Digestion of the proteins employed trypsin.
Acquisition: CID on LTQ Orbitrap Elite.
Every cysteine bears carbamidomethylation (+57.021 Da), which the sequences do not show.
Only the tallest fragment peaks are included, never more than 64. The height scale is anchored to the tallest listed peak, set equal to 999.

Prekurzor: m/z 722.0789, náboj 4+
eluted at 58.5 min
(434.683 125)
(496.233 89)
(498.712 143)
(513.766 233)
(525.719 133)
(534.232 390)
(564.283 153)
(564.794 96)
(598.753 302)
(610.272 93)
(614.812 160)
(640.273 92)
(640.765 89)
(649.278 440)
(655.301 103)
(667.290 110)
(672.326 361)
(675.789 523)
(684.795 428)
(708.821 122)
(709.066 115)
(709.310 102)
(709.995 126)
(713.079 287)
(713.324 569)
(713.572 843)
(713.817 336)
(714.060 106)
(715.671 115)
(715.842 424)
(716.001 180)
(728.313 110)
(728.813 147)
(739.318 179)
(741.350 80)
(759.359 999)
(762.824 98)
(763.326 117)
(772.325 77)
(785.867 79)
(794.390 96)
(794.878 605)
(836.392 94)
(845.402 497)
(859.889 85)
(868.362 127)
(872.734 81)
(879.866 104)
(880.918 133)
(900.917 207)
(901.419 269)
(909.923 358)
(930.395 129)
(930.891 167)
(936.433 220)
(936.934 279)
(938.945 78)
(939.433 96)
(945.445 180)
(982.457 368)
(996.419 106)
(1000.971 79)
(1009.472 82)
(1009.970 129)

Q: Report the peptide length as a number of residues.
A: Length: 26 residues.

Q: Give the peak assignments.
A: {"b7^2+": 434.683, "b4": 496.233, "b8^2+": 498.712, "y9^2+": 513.766, "b9-NH3^2+": 525.719, "b9^2+": 534.232, "b10^2+": 598.753, "b5": 610.272, "y11^2+": 614.812, "b11-H2O^2+": 640.273, "b11-NH3^2+": 640.765, "b11^2+": 649.278, "y12^2+": 672.326, "b12-H2O^2+": 675.789, "b12^2+": 684.795, "y13^2+": 715.842, "b13^2+": 728.313, "b13^2+ isotope": 728.813, "b6": 739.318, "y14^2+": 759.359, "b14-H2O^2+": 762.824, "b14-H2O^2+ isotope": 763.326, "y15-H2O^2+": 785.867, "y15^2+": 794.878, "y16-H2O^2+": 836.392, "y16^2+": 845.402, "b7": 868.362, "b16^2+": 879.866, "y17-H2O^2+": 900.917, "y17-H2O^2+ isotope": 901.419, "y17^2+": 909.923, "b17^2+": 930.395, "b17^2+ isotope": 930.891, "y18-H2O^2+": 936.433, "y18-NH3^2+": 936.934, "y18^2+": 945.445, "b8": 996.419, "y19^2+": 1009.472, "y19^2+ isotope": 1009.970}

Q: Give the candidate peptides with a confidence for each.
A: HNPFNEEQAETASSDTTPVHTTSQEK
Confidence in the match: 99%
Not ruled out: none found

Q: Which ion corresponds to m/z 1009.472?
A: mz=1009.472; ion=y19^2+; description=the last 19 residues (QAETASSDTTPVHTTSQEK), charge 2+

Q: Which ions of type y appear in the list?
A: y9, y11, y12, y13, y14, y15, y16, y17, y18 and y19.

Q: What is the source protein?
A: Pleckstrin homology domain-containing family M member 2 (Plekhm2, Q80TQ5), residues 249 to 274.